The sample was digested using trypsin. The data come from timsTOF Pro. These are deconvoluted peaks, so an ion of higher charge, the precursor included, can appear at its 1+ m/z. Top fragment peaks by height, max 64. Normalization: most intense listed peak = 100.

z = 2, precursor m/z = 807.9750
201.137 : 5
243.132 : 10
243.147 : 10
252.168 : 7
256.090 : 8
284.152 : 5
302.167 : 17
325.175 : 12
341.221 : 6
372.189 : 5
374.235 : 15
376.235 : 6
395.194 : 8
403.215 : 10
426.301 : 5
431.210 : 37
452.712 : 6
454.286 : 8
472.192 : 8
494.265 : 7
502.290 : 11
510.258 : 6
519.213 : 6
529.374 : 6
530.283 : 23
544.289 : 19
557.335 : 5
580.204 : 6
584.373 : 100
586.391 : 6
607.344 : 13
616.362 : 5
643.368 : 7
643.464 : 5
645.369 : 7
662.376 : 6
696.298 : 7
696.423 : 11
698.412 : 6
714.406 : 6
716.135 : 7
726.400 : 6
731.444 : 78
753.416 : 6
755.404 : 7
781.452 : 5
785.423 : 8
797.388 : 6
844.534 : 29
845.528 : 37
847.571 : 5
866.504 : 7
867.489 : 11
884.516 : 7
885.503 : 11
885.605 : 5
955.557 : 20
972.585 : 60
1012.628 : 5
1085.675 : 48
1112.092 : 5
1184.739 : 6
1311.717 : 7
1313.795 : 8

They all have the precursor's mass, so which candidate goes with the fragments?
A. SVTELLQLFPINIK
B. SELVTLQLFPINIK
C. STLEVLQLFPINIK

C, STLEVLQLFPINIK. The counts of b and y ions that match are 9 for A, 9 for B and 13 for C.

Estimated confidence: firm, 99%
Marked peaks: 584.373 y5 | 731.444 y6 | 972.585 y8 | 1085.675 y9 | 431.210 b4 | 844.534 y7 | 530.283 b5 | 955.557 y8-NH3 | 302.167 b3 | 374.235 y3 | 867.489 b8-NH3 | 502.290 a5 | 403.215 a4 | 243.132 internal LE | 1313.795 y11 | 643.368 b6 | 866.504 b8-H2O | 884.516 b8 | 1184.739 y10 | 714.406 y6-NH3 | 753.416 b7-H2O